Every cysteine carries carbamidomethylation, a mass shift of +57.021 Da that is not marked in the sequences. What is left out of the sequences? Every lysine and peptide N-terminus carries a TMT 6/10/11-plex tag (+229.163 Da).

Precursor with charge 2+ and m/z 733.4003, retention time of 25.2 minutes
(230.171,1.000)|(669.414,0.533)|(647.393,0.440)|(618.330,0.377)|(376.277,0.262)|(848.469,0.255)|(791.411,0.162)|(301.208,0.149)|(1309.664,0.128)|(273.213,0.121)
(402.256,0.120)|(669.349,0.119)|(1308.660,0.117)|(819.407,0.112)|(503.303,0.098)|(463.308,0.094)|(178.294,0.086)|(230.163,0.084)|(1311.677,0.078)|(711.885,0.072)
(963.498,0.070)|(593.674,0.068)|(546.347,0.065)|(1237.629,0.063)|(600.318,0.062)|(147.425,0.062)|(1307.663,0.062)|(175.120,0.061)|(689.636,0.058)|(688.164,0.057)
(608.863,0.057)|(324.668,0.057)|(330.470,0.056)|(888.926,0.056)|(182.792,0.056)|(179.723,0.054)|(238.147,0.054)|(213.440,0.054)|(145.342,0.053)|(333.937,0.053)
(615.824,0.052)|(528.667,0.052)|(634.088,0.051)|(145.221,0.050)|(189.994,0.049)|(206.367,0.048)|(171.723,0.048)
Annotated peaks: 230.171: whole tag, 273.213: a1, 301.208: b1, 376.277: y1, 402.256: b2, 463.308: y2, 503.303: b3, 600.318: b4-H2O, 618.330: b4, 647.393: y4, 791.411: a6, 819.407: b6, 848.469: y6, 963.498: y7
First choice: ATTDNSPSSK (prob. 99%)
Mods: only the fixed ones | Formula: C55[13C]8H106N14[15N]2O23 | Calculated monoisotopic mass: 1464.7826 Da | Error: +2.4 ppm | Intensity explained: 56% | Bonds covered: 7 of 9 | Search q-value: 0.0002 | Source protein: Neuromodulin (Gap43, P06837) | Location: 137-146 | Order not shown by the fragments: N5-S6, P7-S8

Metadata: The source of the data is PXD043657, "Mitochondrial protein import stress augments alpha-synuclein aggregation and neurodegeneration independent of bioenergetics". The origin of the sample is Mus musculus. Experimental condition: material: spinal cord, Triton X-100 insoluble fraction; extract: 0.5% Triton X-100 insoluble fraction. Proteolytic enzyme: trypsin. Instrument = Orbitrap Fusion Lumos.